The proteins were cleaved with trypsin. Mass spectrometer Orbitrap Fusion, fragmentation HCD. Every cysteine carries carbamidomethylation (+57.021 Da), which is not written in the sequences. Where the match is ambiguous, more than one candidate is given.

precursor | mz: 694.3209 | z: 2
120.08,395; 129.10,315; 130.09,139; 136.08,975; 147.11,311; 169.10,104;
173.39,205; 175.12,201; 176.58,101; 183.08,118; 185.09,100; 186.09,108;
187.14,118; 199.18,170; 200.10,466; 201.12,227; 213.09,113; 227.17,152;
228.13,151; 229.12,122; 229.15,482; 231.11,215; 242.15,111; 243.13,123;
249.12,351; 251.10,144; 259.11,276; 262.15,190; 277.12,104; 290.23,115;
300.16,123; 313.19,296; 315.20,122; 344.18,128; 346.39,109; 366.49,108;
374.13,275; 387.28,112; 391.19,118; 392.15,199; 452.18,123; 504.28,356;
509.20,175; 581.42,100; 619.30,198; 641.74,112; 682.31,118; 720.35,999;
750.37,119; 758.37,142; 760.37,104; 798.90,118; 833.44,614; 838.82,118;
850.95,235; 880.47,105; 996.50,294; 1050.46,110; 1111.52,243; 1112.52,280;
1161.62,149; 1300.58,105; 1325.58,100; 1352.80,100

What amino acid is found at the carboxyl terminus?
R, that is, arginine.

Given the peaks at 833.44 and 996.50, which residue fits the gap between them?
The peaks are 163.06 apart, matching tyrosine (Y) with residue mass 163.06.

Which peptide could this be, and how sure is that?
EFDYITDIESR
Confidence: very strong, 99%

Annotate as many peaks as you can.
120.08 F immonium
136.08 Y immonium
175.12 y1
201.12 internal-DI-CO
229.12 internal-DI
243.13 internal-IE
249.12 a2
259.11 b2-H2O
262.15 y2
277.12 b2
374.13 b3-H2O
391.19 y3
392.15 b3
504.28 y4
619.30 y5
720.35 y6
833.44 y7
996.50 y8
1111.52 y9
1112.52 y9 iso1

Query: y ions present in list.
y1, y2, y3, y4, y5, y6, y7, y8 and y9.

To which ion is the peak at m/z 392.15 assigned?
m/z 392.15 is b3: the first 3 residues (EFD), charge 1+.

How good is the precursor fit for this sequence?
With a calculated m/z of 694.3224, the error comes to -2.2 ppm.

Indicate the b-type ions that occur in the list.
b2 and b3.